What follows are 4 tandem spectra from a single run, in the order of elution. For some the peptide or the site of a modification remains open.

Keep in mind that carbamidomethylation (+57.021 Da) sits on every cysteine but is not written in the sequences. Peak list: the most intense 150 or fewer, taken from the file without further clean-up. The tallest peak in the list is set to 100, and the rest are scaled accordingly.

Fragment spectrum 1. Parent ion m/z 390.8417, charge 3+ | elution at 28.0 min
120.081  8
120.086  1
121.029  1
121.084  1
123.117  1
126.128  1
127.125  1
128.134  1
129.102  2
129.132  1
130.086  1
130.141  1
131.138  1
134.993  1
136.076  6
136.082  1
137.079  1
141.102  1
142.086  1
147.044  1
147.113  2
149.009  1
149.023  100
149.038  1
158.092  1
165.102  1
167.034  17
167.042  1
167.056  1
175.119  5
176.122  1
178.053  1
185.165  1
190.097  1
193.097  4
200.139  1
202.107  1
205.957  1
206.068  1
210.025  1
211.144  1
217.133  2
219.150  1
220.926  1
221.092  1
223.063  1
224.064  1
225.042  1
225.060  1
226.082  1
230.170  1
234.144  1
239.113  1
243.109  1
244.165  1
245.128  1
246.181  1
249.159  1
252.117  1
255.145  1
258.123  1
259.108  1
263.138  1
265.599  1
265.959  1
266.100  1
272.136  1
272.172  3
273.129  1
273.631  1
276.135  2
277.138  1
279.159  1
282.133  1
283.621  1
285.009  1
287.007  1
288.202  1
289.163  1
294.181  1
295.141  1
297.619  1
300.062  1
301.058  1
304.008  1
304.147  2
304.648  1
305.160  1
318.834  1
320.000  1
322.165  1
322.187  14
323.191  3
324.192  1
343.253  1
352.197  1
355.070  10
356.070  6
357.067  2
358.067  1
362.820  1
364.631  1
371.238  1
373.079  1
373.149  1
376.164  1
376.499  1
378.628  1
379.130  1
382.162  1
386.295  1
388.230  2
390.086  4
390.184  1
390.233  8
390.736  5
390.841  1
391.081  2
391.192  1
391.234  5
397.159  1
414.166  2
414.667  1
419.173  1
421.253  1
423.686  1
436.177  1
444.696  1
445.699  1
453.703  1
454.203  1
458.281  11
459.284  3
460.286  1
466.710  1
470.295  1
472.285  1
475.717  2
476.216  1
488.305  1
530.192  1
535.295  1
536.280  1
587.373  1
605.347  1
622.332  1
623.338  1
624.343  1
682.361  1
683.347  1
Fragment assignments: 136.076: imm. Y, 137.079: imm. Y M+1, 158.092: y1-NH3+, 175.119: y1+, 176.122: y1+ M+1, 193.097: a2+, 221.092: b2+, 255.145: y2-NH3+, 272.172: y2+, 371.238: y3+, 390.841: parent+++, 419.173: y7++, 466.710: y8-H2O++, 472.285: y4+, 475.717: y8++, 476.216: y8++ M+1
Sequence: GYLDDPTVPR with a calcium ion in place of two protons (+37.947 Da) (unlocalised)
How sure: 25%

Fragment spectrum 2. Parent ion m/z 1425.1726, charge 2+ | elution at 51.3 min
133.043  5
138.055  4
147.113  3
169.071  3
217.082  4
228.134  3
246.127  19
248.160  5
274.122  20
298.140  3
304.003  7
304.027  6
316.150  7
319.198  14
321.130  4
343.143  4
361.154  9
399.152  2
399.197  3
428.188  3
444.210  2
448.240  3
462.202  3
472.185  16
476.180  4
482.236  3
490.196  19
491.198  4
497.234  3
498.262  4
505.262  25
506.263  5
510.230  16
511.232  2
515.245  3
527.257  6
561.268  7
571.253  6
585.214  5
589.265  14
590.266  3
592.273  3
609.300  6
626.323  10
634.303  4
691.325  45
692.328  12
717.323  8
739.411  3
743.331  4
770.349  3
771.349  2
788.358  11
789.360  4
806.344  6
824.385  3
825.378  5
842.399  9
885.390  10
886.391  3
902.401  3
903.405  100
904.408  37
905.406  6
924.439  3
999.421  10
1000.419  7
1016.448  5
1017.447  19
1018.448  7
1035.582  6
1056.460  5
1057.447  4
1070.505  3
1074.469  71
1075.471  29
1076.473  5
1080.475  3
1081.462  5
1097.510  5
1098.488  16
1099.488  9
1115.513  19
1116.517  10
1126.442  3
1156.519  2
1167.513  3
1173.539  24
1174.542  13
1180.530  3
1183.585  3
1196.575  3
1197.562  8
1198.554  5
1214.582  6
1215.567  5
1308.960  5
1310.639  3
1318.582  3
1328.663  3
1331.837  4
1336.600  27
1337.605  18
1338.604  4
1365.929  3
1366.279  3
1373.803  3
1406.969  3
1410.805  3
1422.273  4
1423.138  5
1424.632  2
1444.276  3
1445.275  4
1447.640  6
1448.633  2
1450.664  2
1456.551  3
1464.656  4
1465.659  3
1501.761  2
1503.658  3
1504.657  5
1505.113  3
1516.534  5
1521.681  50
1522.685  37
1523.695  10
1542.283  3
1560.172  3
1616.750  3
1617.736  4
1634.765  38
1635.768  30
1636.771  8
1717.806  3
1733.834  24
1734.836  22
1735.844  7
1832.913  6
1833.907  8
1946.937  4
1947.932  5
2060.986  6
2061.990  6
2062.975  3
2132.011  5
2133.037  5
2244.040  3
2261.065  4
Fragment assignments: 133.043: a1+, 147.113: y1+, 217.082: int. SE, 228.134: int. VQ, 246.127: a2+, 248.160: y2+, 274.122: b2+, 298.140: int. SEV-H2O, 316.150: int. SEV, 319.198: y3+, 343.143: b3-H2O+, 361.154: b3+, 399.152: int. PDGE, 399.197: int. ANNV, 428.188: int. QANN, 444.210: int. SEVQ, 448.240: y4+, 462.202: a4+, 472.185: b4-H2O+, 490.196: b4+, 491.198: b4+ M+1, 505.262: y5+, 506.263: y5+ M+1, 561.268: a5+, 571.253: b5-H2O+, 585.214: int. PDGEGE, 589.265: b5+, 590.266: b5+ M+1, 634.303: y6+, 691.325: y7+, 692.328: y7+ M+1, 717.323: b6+, 770.349: b7-H2O+, 771.349: b7-H2O+ M+1, 788.358: b7+, 789.360: b7+ M+1, 806.344: y8+, 902.401: b8+, 903.405: y9+, 904.408: y9+ M+1, 905.406: y9+ M+2, 999.421: b9-NH3+, 1000.419: b9-NH3+ M+1, 1016.448: b9+, 1017.447: y10+, 1018.448: y10+ M+1, 1056.460: y11-H2O+, 1057.447: y11-NH3+, 1074.469: y11+, 1075.471: y11+ M+1, 1076.473: y11+ M+2, 1097.510: b10-H2O+, 1098.488: b10-NH3+, 1099.488: b10-NH3+ M+1, 1115.513: b10+, 1116.517: b10+ M+1, 1156.519: y12-NH3+, 1173.539: y12+, 1174.542: y12+ M+1, 1196.575: b11-H2O+, 1197.562: b11-NH3+, 1214.582: b11+, 1310.639: b12-NH3+, 1318.582: y13-H2O+, 1336.600: y13+, 1337.605: y13+ M+1, 1338.604: y13+ M+2, 1447.640: y14-NH3+, 1448.633: y14-NH3+ M+1, 1464.656: y14+, 1465.659: y14+ M+1, 1503.658: y15-H2O+, 1504.657: y15-NH3+, 1521.681: y15+, 1522.685: y15+ M+1, 1523.695: y15+ M+2, 1616.750: y16-H2O+, 1617.736: y16-NH3+, 1634.765: y16+, 1635.768: y16+ M+1, 1636.771: y16+ M+2, 1733.834: y17+, 1734.836: y17+ M+1, 1735.844: y17+ M+2, 1832.913: y18+, 1833.907: y18+ M+1, 1946.937: y19+, 1947.932: y19+ M+1, 2060.986: y20+, 2061.990: y20+ M+1, 2132.011: y21+
Sequence: CISEVQANNVVLGQYVGNPDGEGEATK with an M+1 precursor
How sure: 90%
Chemical formula: C119H190N34O45S
Theoretical neutral mass: 2847.3345 Da

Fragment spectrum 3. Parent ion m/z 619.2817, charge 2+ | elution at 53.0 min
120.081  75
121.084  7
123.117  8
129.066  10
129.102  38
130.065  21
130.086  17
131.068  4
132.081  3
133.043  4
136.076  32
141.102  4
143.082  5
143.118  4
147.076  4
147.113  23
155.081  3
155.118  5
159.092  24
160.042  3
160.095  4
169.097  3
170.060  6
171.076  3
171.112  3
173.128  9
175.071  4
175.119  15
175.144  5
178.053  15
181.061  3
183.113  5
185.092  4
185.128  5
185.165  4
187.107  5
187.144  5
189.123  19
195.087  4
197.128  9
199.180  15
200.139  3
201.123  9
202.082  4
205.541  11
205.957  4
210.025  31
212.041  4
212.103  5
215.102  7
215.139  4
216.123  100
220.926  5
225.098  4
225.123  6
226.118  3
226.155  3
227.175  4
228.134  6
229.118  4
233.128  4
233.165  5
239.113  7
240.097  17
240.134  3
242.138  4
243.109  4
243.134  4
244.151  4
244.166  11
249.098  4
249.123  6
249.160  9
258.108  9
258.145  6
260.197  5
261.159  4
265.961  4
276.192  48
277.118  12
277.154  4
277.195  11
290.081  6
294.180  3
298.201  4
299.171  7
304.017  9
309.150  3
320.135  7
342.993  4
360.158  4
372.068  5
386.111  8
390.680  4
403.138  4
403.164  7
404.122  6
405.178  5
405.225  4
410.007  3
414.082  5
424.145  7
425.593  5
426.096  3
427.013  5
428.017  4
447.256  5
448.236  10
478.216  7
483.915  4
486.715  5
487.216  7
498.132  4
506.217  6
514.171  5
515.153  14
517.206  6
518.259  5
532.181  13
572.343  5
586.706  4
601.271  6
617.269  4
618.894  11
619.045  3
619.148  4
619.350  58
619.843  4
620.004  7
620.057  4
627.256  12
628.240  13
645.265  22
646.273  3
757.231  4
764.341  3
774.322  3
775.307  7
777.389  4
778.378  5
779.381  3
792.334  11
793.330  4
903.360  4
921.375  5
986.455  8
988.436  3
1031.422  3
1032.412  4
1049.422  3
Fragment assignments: 120.081: imm. F, 121.084: imm. F M+1, 133.043: imm. C(cam), 171.112: y2-H2O+, 189.123: y2+, 225.098: b2-H2O+, 243.109: b2+, 299.171: y3-H2O+, 386.111: b3-NH3+, 403.138: b3+, 403.164: int. CEL, 404.122: int. NCE, 405.178: int. FEQ, 514.171: b4-H2O+, 515.153: b4-NH3+, 517.206: int. NCEL, 518.259: int. LFEQ, 532.181: b4+, 617.269: a5+, 627.256: b5-H2O+, 628.240: b5-NH3+, 645.265: b5+, 646.273: b5+ M+1, 764.341: a6+, 774.322: b6-H2O+, 775.307: b6-NH3+, 792.334: b6+, 793.330: b6+ M+1, 903.360: b7-H2O+, 921.375: b7+, 1031.422: b8-H2O+, 1032.412: b8-NH3+
Sequence: QNCELFEQLG
How sure: 99%
Chemical formula: C52H80N14O19S
Theoretical neutral mass: 1236.5445 Da
Specificity: one end was not made by the enzyme

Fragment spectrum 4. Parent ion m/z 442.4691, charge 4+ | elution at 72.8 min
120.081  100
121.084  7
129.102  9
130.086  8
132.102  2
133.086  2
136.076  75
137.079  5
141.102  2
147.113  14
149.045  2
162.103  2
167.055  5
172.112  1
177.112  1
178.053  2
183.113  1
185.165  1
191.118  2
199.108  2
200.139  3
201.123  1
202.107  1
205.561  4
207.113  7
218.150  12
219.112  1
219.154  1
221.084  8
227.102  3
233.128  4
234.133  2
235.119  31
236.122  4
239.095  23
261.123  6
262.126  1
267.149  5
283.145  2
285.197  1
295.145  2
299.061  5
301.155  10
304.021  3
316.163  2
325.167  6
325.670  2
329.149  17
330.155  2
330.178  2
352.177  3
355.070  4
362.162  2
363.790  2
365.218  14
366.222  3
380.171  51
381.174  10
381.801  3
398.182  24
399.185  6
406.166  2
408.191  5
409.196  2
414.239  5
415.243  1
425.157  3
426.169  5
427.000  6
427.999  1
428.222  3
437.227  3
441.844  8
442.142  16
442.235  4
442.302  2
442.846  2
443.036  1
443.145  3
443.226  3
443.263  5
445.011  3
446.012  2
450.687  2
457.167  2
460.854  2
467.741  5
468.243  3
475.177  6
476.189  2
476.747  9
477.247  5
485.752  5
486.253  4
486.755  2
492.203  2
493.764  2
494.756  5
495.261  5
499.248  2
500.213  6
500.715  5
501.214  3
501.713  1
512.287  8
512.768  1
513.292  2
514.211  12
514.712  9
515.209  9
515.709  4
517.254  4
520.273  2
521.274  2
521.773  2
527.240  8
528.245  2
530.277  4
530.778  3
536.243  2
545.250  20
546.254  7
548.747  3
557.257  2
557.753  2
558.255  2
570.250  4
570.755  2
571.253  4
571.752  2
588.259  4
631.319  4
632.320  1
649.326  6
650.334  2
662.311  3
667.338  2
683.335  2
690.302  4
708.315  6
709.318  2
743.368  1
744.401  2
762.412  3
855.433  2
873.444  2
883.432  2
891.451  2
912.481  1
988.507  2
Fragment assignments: none made
Sequence: not identified

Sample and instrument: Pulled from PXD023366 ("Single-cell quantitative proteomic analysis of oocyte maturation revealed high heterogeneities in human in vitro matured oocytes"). The sample was prepared from Homo sapiens. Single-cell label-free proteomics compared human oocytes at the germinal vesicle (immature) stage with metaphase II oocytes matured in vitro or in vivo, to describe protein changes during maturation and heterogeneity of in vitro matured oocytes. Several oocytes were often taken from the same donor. Proteolysis: trypsin. The spectra come from Q Exactive HF, and fragmentation was by HCD.